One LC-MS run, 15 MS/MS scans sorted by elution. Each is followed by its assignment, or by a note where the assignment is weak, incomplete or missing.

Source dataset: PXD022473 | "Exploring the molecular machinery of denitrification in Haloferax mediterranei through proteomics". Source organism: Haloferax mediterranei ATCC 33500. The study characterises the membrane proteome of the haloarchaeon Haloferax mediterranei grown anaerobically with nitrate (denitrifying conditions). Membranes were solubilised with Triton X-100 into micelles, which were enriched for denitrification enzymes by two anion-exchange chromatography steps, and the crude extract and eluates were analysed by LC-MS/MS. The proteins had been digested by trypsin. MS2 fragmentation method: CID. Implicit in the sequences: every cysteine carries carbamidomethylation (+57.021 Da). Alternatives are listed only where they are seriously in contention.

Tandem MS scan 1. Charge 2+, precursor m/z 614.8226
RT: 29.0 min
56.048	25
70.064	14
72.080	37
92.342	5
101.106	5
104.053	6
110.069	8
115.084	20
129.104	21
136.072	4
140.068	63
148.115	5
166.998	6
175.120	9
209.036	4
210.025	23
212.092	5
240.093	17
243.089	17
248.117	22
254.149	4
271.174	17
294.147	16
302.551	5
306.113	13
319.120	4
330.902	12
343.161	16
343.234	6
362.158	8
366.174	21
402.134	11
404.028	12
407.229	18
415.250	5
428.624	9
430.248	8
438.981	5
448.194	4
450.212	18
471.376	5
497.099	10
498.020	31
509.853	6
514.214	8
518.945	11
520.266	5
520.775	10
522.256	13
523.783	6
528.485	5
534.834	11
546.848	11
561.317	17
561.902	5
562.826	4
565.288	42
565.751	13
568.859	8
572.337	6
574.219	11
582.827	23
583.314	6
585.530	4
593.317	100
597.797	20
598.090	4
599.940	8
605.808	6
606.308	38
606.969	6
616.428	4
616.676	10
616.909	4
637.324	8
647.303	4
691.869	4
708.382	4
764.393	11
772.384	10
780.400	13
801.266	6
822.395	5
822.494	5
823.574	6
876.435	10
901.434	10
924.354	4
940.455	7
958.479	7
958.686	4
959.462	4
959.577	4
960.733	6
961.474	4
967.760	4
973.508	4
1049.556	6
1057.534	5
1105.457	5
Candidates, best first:
1. VK[Carbamyl]GEHLDIM[Oxidation]K, 0.60
Observed mass: 1227.631 Da
Assigned peaks:
imm. V	72.080
imm. K	101.106
imm. M	104.053
imm. H	110.069
b(2)-NH3	254.149
b(2)	271.174
y(2)	294.147
y(3)-CH4SO	343.234
internal HLD	366.174
y(3)	407.229
y(4)	522.256
y(9)^2	565.288
precursor-H2O^2	605.808
precursor-NH3^2	606.308
y(6)	772.384
b(7)	822.395
y(7)	901.434
y(8)-H2O	940.455
y(8)	958.479

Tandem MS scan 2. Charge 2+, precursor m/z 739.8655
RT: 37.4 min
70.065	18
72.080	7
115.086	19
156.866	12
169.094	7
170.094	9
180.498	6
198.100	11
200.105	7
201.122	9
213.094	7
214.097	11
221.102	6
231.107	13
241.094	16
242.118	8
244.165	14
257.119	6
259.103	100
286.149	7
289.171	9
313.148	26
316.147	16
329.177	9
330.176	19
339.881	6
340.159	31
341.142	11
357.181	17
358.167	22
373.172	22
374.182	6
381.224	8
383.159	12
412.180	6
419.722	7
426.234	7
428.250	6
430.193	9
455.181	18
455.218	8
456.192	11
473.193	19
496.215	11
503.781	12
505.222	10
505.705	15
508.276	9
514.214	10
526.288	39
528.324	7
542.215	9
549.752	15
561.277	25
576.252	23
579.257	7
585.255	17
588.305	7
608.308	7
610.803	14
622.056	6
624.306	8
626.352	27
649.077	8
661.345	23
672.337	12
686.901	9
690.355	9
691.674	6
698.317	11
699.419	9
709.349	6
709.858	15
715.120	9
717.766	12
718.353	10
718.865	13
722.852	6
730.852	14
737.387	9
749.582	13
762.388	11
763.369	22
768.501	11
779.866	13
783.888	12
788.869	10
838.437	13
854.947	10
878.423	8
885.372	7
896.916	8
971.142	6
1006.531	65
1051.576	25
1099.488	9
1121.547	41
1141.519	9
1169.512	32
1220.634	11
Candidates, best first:
1. [Carbamyl]-GGTVDPATLNEHPK, 0.75
Observed mass: 1477.716 Da
Assigned peaks:
imm. P	70.065
imm. V	72.080
a(3)	231.107
b(3)-H2O	241.094
y(2)	244.165
b(3)	259.103
internal TVD	316.147
a(4)	330.176
b(4)-H2O	340.159
b(4)	358.167
internal GTVD	373.172
y(3)	381.224
y(7)^2	419.722
b(5)-H2O	455.181
b(5)	473.193
y(10)^2	561.277
y(11)^2	610.803
y(5)	624.306
y(12)^2	661.345
precursor-H2O^2	730.852
y(6)	737.387
y(7)	838.437
y(9)	1006.531
y(10)	1121.547
y(11)	1220.634

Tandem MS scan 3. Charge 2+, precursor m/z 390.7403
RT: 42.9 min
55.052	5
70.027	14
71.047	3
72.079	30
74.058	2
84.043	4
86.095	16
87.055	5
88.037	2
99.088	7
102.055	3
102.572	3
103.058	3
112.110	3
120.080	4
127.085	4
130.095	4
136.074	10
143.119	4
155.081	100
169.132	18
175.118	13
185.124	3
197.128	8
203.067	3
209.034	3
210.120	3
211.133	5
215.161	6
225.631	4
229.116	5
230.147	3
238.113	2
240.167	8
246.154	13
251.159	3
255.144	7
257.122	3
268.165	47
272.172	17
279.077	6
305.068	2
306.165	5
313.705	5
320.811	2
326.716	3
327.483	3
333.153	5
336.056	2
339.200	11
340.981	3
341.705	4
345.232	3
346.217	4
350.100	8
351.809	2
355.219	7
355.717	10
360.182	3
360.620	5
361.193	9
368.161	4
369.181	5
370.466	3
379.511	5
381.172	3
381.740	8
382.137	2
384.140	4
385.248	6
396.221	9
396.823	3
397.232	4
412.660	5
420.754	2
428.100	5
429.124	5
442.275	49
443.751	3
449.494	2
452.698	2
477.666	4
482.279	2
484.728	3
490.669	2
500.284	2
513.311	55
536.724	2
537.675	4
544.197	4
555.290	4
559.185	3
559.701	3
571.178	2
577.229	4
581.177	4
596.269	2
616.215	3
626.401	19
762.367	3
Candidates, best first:
1. [Delta:H(2)C(2)]-AGLAGIPR, 0.85
Mods: an acetaldehyde adduct on the N-terminus
Mass error: +0.9 ppm
From protein: B(O/a)3-type cytochrome-c oxidase subunit 1 (cbaA, I3R353)
Observed mass: 779.466 Da
Assigned peaks:
imm. L/I	86.095
a(2)	127.085
b(2)	155.081
y(1)	175.118
a(3)	240.167
y(2)-NH3	255.144
b(3)	268.165
y(2)	272.172
y(6)^2	313.705
b(4)	339.200
precursor-H2O^2	381.740
y(3)	385.248
b(5)	396.221
y(4)	442.275
y(5)	513.311
y(6)	626.401

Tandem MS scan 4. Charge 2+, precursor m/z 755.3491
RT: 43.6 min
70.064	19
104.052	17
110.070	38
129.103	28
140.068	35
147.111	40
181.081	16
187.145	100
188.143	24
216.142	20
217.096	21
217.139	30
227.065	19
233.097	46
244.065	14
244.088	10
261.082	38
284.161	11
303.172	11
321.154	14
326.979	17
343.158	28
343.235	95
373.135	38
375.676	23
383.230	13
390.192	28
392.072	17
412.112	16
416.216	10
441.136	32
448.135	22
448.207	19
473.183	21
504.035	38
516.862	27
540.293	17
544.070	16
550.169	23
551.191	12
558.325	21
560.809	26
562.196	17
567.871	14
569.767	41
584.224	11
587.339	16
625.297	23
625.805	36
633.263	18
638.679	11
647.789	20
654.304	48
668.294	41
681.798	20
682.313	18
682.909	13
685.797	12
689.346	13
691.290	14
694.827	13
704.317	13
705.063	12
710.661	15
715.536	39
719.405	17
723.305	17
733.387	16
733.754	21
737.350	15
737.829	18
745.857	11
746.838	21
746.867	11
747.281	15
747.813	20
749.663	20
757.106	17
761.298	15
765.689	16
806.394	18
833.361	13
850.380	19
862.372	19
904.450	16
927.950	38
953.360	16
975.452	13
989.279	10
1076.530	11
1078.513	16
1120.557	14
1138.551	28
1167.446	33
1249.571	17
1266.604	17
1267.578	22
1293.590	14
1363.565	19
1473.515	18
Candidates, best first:
1. MEEGPASLDSGAPVK plus a sodium ion in place of a proton (+21.982 Da), site not determined, 0.25
Observed mass: 1508.684 Da
Assigned peaks:
imm. P	70.064
imm. M	104.052
y(1)	147.111
a(2)	233.097
y(3)	343.235
y(6)	558.325
y(13)^2	625.297
precursor-NH3^2	746.838
y(12)	1120.557
b(12)	1167.446
y(13)	1249.571
b(14)	1363.565

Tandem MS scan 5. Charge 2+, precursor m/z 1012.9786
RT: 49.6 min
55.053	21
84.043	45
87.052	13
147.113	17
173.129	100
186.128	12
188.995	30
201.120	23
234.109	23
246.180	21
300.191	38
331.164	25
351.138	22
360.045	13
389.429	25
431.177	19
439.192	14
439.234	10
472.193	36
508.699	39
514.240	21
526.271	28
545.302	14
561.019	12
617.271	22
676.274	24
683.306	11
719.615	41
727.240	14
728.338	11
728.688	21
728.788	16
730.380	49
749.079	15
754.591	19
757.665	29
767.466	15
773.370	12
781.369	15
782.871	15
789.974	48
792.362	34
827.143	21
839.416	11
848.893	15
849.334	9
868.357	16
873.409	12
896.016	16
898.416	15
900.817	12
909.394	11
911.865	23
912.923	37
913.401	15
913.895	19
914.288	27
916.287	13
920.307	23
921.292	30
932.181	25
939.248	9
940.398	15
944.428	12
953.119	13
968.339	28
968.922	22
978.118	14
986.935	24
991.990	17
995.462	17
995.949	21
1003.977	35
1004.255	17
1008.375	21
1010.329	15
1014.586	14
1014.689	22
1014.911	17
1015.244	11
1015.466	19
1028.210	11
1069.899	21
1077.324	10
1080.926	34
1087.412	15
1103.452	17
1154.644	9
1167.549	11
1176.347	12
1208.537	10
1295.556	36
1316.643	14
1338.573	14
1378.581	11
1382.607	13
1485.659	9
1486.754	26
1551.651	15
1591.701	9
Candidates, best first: not identified
Observed mass: 2023.943 Da

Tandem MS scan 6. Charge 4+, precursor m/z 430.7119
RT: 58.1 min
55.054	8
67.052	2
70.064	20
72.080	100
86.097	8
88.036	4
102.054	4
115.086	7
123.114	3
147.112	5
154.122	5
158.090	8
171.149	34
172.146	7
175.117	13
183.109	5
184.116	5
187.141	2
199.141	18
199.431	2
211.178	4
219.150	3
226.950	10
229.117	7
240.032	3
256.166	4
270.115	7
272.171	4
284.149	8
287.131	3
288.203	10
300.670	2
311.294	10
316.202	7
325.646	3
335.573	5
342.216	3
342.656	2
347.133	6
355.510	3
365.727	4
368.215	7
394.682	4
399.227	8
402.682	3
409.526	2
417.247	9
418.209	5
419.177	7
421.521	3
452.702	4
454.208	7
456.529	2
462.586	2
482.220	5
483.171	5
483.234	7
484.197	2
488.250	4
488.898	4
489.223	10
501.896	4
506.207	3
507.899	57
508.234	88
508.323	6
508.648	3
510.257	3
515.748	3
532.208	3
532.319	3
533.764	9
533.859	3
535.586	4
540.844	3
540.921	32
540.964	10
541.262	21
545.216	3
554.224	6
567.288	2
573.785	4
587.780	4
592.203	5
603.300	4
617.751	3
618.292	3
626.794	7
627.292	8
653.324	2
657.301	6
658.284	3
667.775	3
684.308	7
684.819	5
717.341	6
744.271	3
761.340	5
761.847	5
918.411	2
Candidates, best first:
1. VVGPDGEVIVNGEEIR + a calcium ion in place of two protons (+37.947 Da) (site open), 0.75
Observed mass: 1718.818 Da
Assigned peaks:
imm. P	70.064
imm. V	72.080
imm. L/I	86.097
imm. E	102.054
y(1)-NH3	158.090
a(2)	171.149
y(1)	175.117
b(2)	199.141
b(3)	256.166
y(2)	288.203
y(3)-H2O	399.227
y(3)	417.247
y(5)	603.300
y(11)-NH3^2	618.292
y(11)^2	626.794
y(11)^2 isotope	627.292
y(12)^2	684.308
y(6)	717.341
y(14)^2	761.340
y(14)^2 isotope	761.847

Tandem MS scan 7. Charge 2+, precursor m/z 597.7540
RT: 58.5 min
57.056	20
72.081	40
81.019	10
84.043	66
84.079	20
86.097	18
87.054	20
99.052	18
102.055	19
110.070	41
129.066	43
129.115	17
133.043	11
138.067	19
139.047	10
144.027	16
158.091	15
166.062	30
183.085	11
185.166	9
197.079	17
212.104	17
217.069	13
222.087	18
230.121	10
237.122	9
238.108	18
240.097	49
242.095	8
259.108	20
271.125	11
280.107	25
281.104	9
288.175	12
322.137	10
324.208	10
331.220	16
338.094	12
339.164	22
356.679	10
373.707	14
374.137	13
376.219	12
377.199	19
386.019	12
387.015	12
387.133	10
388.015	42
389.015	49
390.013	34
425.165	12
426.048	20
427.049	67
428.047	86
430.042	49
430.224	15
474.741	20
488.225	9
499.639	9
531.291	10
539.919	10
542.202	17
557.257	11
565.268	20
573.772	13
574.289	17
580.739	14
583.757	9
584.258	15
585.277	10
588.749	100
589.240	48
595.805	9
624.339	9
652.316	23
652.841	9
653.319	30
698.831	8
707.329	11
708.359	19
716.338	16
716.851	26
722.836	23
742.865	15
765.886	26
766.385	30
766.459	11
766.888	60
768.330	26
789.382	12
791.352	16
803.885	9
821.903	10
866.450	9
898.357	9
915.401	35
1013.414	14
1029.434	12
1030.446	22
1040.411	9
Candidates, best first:
1. [Formyl]-HNFDFEAMR, 0.40
Observed mass: 1193.493 Da
Assigned peaks:
imm. E-H2O	84.043
imm. E	102.055
imm. H	110.070
imm. R	129.115
a(1)	138.067
y(1)-NH3	158.091
b(1)	166.062
b(2)	280.107
y(3)	377.199
y(4)-H2O	488.225
b(4)	542.202
precursor-H2O^2	588.749
precursor-NH3^2	589.240
y(5)	653.319
y(6)	768.330
y(7)	915.401
y(8)	1029.434

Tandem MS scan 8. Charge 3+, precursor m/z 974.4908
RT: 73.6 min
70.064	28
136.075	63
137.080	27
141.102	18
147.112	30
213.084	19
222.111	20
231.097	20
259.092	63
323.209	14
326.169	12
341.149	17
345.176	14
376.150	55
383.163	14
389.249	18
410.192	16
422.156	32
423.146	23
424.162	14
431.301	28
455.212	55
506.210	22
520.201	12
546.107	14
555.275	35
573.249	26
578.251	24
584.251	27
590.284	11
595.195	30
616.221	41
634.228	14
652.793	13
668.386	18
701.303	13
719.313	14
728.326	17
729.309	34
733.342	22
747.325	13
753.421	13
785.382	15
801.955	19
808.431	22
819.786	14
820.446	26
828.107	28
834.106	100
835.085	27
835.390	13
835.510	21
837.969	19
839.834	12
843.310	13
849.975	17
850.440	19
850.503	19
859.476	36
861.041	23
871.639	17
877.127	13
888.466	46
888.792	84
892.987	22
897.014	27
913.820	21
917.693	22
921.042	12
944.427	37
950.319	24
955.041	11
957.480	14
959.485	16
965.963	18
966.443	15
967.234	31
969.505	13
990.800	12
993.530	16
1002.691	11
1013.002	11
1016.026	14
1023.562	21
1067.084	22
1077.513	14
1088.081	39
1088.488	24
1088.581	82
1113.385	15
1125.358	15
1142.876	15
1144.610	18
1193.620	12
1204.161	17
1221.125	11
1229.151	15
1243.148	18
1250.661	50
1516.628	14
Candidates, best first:
1. EEYPDIEVTENPVAGGAGQNLHAVIKK[Carbamyl], 0.35
Observed mass: 2920.451 Da
Assigned peaks:
imm. P	70.064
imm. Y	136.075
a(2)	231.097
b(2)	259.092
internal PDI	326.169
internal ENP	341.149
internal YPD	376.150
b(3)	422.156
y(3)	431.301
internal PDIE	455.212
b(5)-H2O	616.221
b(5)	634.228
y(13)^2	668.386
b(6)-H2O	729.309
b(6)	747.325
y(15)^2	753.421
y(16)^2	801.955
y(24)^3	834.106
y(25)^3	888.466
y(20)^2	1023.562
y(21)^2	1088.081
y(21)^2 isotope	1088.581
y(22)^2	1144.610
y(23)-NH3^2	1193.620
y(24)^2	1250.661

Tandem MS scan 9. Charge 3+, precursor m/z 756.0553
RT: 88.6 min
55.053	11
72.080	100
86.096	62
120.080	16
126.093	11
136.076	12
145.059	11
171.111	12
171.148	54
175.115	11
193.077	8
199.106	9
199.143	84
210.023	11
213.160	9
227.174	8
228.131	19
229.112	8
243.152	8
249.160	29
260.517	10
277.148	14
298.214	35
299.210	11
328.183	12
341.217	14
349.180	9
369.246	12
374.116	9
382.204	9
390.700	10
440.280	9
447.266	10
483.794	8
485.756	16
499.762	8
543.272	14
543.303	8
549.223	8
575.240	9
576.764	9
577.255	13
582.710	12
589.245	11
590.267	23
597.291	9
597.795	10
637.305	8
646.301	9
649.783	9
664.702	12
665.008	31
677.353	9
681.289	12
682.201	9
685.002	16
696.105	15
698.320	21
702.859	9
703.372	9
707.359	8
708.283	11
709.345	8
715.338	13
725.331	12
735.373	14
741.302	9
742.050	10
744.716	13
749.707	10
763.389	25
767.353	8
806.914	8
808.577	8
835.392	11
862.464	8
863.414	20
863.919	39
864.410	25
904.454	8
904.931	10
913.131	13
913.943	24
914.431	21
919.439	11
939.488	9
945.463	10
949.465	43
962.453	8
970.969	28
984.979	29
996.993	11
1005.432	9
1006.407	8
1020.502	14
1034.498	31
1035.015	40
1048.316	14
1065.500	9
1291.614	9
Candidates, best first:
1. VVVAATGDDDVNLLVSQLSNSK + a sodium ion in place of a proton (+21.982 Da) (site open), 0.40
Observed mass: 2265.144 Da
Assigned peaks:
imm. V	72.080
imm. L/I	86.096
a(2)	171.148
b(2)	199.143
b(3)	298.214
internal NLL	341.217
b(4)	369.246
y(7)^2	382.204
b(5)	440.280
b(8)	735.373
y(7)	763.389
y(8)	862.464
y(16)^2	863.414
y(16)^2 isotope	863.919
y(17)-H2O^2	904.931
y(17)^2	913.943
y(18)^2	949.465
y(19)^2	984.979
y(20)^2	1034.498
b(13)	1291.614

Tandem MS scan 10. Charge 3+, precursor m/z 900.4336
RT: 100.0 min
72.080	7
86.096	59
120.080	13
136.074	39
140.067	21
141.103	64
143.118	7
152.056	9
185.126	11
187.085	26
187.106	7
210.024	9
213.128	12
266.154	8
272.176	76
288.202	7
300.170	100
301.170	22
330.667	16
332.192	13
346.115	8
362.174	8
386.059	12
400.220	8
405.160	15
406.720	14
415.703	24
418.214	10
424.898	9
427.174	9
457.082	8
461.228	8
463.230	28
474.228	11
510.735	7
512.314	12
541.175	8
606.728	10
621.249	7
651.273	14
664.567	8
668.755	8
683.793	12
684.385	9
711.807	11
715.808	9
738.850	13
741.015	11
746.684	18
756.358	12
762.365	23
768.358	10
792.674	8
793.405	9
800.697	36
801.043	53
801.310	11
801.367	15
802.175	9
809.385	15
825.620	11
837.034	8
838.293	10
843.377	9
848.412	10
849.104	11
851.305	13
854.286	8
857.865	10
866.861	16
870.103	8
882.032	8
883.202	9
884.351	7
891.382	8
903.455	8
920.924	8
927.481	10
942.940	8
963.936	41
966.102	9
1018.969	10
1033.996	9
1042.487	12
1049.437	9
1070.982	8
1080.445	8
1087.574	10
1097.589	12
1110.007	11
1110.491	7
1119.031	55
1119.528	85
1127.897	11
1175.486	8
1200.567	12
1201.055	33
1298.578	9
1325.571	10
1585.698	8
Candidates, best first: no reliable match
Observed mass: 2698.279 Da

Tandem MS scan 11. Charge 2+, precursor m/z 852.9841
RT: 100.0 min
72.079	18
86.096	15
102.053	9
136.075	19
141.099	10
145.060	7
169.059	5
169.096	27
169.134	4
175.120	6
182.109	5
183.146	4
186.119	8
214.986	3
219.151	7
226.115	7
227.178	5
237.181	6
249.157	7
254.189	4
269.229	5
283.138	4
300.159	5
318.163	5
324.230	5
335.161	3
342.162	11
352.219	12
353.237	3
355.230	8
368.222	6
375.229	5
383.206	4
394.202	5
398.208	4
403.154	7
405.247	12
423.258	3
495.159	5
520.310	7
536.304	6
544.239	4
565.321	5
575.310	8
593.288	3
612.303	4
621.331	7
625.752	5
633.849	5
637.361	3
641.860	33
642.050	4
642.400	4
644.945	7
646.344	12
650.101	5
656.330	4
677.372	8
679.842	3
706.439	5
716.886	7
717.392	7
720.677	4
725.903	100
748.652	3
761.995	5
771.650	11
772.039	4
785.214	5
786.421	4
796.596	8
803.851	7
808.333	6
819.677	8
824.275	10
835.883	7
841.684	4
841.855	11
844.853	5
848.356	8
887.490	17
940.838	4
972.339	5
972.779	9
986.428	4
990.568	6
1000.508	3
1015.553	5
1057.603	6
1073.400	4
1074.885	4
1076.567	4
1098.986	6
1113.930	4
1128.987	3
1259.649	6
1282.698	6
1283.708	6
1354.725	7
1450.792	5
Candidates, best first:
1. [Formyl]-IIPAPQGLGLAAAETVR, 0.85
Mods: formylation on the N-terminus
Mass error: -2.0 ppm
Observed mass: 1703.954 Da
Assigned peaks:
imm. V	72.079
imm. L/I	86.096
imm. E	102.053
y(1)	175.120
a(2)	227.178
internal PQG	283.138
a(3)	324.230
b(3)	352.219
internal LGLA	355.230
y(3)	375.229
b(4)-H2O	405.247
b(4)	423.258
b(5)	520.310
y(5)	575.310
y(13)^2	641.860
y(6)	646.344
y(14)^2	677.372
y(15)-H2O^2	716.886
y(7)	717.392
y(15)^2	725.903
y(9)	887.490
y(11)	1057.603
y(13)	1282.698
y(13) isotope	1283.708
y(15)	1450.792

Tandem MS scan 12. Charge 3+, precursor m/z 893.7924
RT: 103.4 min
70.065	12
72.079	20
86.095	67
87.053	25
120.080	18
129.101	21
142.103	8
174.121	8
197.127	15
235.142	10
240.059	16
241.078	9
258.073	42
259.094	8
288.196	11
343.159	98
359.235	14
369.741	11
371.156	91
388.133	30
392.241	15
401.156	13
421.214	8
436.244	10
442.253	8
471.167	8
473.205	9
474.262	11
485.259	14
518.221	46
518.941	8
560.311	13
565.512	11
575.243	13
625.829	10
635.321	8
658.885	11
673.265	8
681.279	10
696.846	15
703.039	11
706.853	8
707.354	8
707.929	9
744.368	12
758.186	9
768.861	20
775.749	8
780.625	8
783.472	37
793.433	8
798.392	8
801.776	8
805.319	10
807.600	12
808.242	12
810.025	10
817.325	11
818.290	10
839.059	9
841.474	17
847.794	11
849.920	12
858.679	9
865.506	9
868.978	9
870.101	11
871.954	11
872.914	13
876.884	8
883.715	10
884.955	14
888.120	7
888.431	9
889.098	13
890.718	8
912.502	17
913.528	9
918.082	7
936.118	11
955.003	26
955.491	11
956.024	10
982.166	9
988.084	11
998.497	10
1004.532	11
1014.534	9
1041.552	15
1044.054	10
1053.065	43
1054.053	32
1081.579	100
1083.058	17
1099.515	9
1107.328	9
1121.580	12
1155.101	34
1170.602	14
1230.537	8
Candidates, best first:
1. [Formyl]-DNLFGPVGDRPITVEEEPVLDAIR, 0.90
Mods: formylation on the N-terminus
Mass error: +0.1 ppm
From protein: Extracellular solute-binding protein (rbsB-2, I3R826)
Observed mass: 2678.355 Da
Assigned peaks:
imm. P	70.065
imm. V	72.079
imm. L/I	86.095
imm. F	120.080
internal PV	197.127
b(2)-H2O	240.059
b(2)	258.073
internal EE	259.094
a(3)	343.159
y(3)	359.235
b(3)	371.156
internal EEE	388.133
y(7)^2	392.241
y(4)	474.262
b(4)	518.221
b(5)	575.243
b(13)-H2O^2	696.846
y(7)	783.472
y(15)^2	868.978
precursor-NH3^3	888.120
y(8)	912.502
y(17)^2	955.003
y(18)^2	1004.532
y(9)	1041.552
y(19)-H2O^2	1044.054
y(19)^2	1053.065
y(20)^2	1081.579
b(10)	1099.515
y(21)^2	1155.101
y(10)	1170.602

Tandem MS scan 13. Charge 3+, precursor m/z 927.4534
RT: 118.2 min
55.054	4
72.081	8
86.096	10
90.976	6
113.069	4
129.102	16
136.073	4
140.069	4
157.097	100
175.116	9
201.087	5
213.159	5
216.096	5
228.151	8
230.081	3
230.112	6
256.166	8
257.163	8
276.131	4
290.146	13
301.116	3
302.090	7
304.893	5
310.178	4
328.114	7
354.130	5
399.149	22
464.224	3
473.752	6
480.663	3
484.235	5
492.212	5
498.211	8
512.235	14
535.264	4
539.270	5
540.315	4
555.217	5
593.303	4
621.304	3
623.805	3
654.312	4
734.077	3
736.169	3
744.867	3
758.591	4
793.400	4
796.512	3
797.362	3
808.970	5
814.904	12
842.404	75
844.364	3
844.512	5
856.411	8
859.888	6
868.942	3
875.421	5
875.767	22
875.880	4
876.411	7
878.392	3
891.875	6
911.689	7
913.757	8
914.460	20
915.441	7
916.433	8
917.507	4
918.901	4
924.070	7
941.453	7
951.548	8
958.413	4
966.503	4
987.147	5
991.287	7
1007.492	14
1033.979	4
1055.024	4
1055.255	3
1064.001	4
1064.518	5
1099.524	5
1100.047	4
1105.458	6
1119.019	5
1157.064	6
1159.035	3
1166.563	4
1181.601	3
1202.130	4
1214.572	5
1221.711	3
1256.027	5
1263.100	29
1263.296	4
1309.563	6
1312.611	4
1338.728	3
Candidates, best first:
1. [Carbamyl]-IVPDDALGEPLEEIRTEVNELDDR, 0.40
Observed mass: 2779.338 Da
Assigned peaks:
imm. V	72.081
imm. L/I	86.096
a(1)	129.102
b(1)	157.097
y(1)	175.116
b(2)	256.166
y(2)	290.146
internal PDD	328.114
internal PDDA	399.149
internal PDDAL	512.235
y(10)^2	623.805
b(6)	654.312
y(12)^2	744.867
y(7)-H2O	842.404
y(15)^2	914.460
y(17)^2	1007.492
y(18)-H2O^2	1055.024
y(20)^2	1157.064
y(21)^2	1214.572
y(22)^2	1263.100

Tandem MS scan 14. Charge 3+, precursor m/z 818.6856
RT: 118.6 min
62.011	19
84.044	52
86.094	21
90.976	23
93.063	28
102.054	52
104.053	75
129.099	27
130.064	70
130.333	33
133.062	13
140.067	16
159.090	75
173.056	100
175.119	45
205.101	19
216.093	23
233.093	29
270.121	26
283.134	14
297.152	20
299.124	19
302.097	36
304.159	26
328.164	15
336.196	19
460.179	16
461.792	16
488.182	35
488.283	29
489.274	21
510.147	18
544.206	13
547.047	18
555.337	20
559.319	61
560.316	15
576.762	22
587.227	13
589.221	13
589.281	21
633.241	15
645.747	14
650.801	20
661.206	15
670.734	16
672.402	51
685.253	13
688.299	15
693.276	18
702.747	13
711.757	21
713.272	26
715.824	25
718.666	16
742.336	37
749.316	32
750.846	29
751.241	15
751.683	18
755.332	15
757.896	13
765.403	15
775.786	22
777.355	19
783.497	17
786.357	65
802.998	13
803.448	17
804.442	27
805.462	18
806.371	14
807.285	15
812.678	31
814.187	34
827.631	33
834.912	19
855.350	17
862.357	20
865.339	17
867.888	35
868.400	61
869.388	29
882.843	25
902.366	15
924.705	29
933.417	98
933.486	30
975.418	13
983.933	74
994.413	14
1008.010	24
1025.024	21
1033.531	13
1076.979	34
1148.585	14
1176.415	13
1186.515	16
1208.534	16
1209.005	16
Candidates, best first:
1. GDEWTMYAAEMNETMLAALER with a sodium ion in place of a proton (+21.982 Da) (unlocalised), 0.90
From protein: Poly(3-hydroxyalkanoate) polymerase subunit PhaE (phaE, I3R9Z3)
Observed mass: 2453.035 Da
Assigned peaks:
imm. E-H2O	84.044
imm. L/I	86.094
imm. E	102.054
imm. M	104.053
imm. W	159.090
b(2)	173.056
y(1)	175.119
b(3)	302.097
y(2)	304.159
a(4)	460.179
b(4)	488.182
y(4)	488.283
y(5)	559.319
b(5)	589.221
y(6)	672.402
y(13)-NH3^2	742.336
y(13)^2	750.846
y(14)-H2O^2	777.355
y(14)^2	786.357
y(7)	803.448
precursor-H2O^3	812.678
y(15)^2	867.888
y(16)^2	933.417
y(17)-NH3^2	975.418
y(17)^2	983.933
y(9)	1033.531
y(18)^2	1076.979
b(10)	1176.415

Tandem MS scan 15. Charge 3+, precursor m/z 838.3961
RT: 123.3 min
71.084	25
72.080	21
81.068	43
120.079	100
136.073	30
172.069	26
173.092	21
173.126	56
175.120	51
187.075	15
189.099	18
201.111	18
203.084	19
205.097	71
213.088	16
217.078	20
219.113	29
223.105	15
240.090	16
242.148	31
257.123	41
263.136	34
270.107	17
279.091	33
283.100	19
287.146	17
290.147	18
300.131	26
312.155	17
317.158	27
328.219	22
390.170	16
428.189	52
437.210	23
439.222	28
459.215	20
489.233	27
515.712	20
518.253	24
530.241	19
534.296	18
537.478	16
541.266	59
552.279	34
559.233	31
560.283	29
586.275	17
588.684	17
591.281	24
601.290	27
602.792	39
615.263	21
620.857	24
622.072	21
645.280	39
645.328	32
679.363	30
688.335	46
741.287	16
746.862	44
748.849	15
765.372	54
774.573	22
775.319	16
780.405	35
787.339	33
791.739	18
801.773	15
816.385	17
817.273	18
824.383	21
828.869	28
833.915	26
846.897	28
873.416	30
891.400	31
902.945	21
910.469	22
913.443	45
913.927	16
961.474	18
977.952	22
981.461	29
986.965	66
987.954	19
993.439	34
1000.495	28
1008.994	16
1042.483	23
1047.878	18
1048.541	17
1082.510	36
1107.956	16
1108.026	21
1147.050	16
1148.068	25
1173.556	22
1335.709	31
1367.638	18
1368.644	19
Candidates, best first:
1. [Carbamyl]-GAQQLFPDVFGEVTSDTQLFDR, 0.90
Mods: carbamylation on the N-terminus
Mass error: -8.2 ppm
From protein: Fe3+-hydroxamate ABC transporter substrate-binding protein (HFX_1529, I3R4S6)
Observed mass: 2512.166 Da
Assigned peaks:
imm. V	72.080
imm. F	120.079
b(2)	172.069
y(1)	175.120
y(3)^2	219.113
b(3)-NH3	283.100
y(2)	290.147
b(3)	300.131
internal PDV	312.155
b(4)	428.189
y(3)	437.210
b(5)	541.266
b(6)	688.335
y(13)-H2O^2	748.849
y(16)^2	913.443
y(17)-H2O^2	977.952
y(8)	981.461
y(17)^2	986.965
y(9)	1082.510
y(12)	1367.638
y(12) isotope	1368.644